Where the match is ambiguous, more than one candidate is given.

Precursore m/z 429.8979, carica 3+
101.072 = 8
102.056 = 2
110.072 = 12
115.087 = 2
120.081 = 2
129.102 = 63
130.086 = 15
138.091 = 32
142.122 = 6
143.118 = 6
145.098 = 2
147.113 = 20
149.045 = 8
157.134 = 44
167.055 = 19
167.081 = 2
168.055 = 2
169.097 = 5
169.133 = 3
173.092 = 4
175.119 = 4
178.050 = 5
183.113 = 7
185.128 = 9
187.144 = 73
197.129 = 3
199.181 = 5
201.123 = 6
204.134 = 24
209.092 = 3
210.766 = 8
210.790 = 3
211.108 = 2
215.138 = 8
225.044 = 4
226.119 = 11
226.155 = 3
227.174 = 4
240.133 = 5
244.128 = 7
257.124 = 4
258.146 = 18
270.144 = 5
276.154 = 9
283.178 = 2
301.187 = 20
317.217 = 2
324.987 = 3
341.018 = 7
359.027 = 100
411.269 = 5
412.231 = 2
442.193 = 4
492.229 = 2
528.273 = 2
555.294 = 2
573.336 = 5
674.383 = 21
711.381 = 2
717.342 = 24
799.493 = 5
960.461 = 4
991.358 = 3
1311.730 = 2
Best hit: TIIDKPQTDEK [confident, 99%]
Modified residues: none
Molecular formula: C55H94N14O21
Calculated monoisotopic mass: 1286.6718 Da
Explained intensity: 37%
Bonds covered: 6 of 10
Protein match: Gluconokinase (gntK, P12011)
Measured neutral mass: 1286.672 Da
Stretches of unproven order: T1-I2, D4-K5, P6-Q7, T8-D9
Ions assigned:
Imm-Q 101.07
Imm-E 102.06
y1-H2O 129.10
y1-NH3 130.09
y1 147.11
a2 187.14
b2-H2O 197.13
b2 215.14
y2-H2O 258.15
y2 276.15
internal PQTD 442.19
y4 492.23
y9-H2O^2+ 528.27
y6 717.34
y8 960.46

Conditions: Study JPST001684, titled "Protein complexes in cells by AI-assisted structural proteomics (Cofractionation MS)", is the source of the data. Organism(s): Bacillus subtilis subsp. subtilis str. 168. Sample details: strain: 168. Enzymatic digestion was performed using trypsin. Run on Q Exactive.